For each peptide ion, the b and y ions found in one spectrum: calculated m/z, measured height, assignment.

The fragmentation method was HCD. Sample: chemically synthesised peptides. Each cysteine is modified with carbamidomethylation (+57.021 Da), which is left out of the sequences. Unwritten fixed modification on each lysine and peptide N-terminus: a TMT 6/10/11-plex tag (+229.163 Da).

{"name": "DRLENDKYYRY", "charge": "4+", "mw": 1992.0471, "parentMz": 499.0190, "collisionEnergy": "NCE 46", "peaks": {"972.495": [10, "b6"], "690.343": [10, "y8++"], "664.309": [21, "y4"], "625.822": [13, "y7++"], "568.801": [10, "y6++"], "552.631": [26, "b9+++"], "550.293": [7, "y10+++"], "511.287": [28, "y5++"], "501.246": [46, "y3"], "498.277": [26, "b8+++"], "486.751": [100, "b6++"], "443.922": [28, "b7+++"], "429.238": [24, "b5++"], "372.216": [22, "b4++"], "345.197": [50, "b1"], "338.182": [35, "y2"], "251.153": [34, "b2++"], "182.081": [44, "y1"]}}

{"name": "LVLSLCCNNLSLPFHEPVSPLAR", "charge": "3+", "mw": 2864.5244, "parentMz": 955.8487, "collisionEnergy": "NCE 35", "peaks": {"1616.870": [3, "b12"], "1562.869": [4, "y14"], "1503.786": [11, "b11"], "1449.785": [22, "y13"], "1416.754": [6, "b10"], "1362.753": [12, "y12"], "1303.670": [15, "b9"], "1249.669": [100, "y11"], "1189.627": [13, "b8"], "1162.111": [2, "b18++"], "1152.616": [10, "y10"], "1075.584": [12, "b7"], "1064.050": [4, "b16++"], "1056.012": [3, "y18++"], "1005.548": [18, "y9"], "915.553": [31, "b6"], "868.489": [29, "y8"], "755.523": [34, "b5"], "739.446": [99, "y7"], "642.439": [32, "b4"], "625.338": [11, "y11++"], "576.812": [3, "y10++"], "555.407": [29, "b3"], "543.325": [10, "y5"], "503.277": [9, "y9++"], "456.293": [10, "y4"], "442.323": [24, "b2"], "343.254": [17, "b1"], "175.119": [13, "y1"]}}

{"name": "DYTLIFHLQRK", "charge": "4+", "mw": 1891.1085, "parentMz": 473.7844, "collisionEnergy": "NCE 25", "peaks": {"982.545": [2, "b6"], "835.476": [11, "b5"], "722.392": [43, "b4"], "642.411": [15, "y8++"], "609.308": [30, "b3"], "585.869": [58, "y7++"], "560.305": [2, "b7++"], "529.327": [100, "y6++"], "508.260": [10, "b2"], "455.793": [34, "y5++"], "428.610": [3, "y8+++"], "390.915": [11, "y7+++"], "387.263": [10, "y4++"], "376.276": [3, "y1"], "353.220": [9, "y6+++"], "345.197": [2, "b1"], "330.721": [2, "y3++"], "304.198": [6, "y5+++"]}}

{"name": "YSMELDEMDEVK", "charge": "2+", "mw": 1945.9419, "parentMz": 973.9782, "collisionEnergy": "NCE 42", "peaks": {"1343.570": [13, "b9"], "1097.502": [11, "b7"], "1094.524": [6, "y7"], "979.497": [8, "y6"], "968.460": [40, "b6"], "853.433": [9, "b5"], "850.454": [9, "y5"], "740.349": [55, "b4"], "719.414": [8, "y4"], "611.306": [33, "b3"], "604.387": [28, "y3"], "480.266": [59, "b2"], "475.344": [30, "y2"], "393.234": [62, "b1"], "376.276": [100, "y1"]}}

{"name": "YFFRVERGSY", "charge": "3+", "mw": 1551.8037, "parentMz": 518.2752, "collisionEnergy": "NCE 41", "peaks": {"1071.583": [3, "b6"], "710.347": [51, "y6"], "687.370": [43, "b3"], "686.372": [21, "b9++"], "642.856": [4, "b8++"], "611.278": [29, "y5"], "580.796": [22, "y9++"], "540.302": [100, "b2"], "536.295": [28, "b6++"], "507.262": [6, "y8++"], "482.236": [15, "y4"], "471.774": [5, "b5++"], "422.239": [26, "b4++"], "393.234": [82, "b1"], "269.113": [9, "y2"], "182.081": [34, "y1"]}}

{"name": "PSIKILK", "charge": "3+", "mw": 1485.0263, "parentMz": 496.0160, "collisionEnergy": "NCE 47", "peaks": {"1159.818": [2, "y6"], "959.702": [5, "y4"], "884.597": [2, "b4"], "602.444": [48, "y3"], "580.413": [8, "y6++"], "555.886": [5, "b6++"], "536.897": [8, "y5++"], "527.339": [32, "b3"], "499.344": [56, "b5++"], "489.360": [76, "y2"], "480.355": [11, "y4++"], "442.802": [36, "b4++"], "414.255": [67, "b2"], "376.276": [100, "y1"], "327.223": [5, "b1"]}}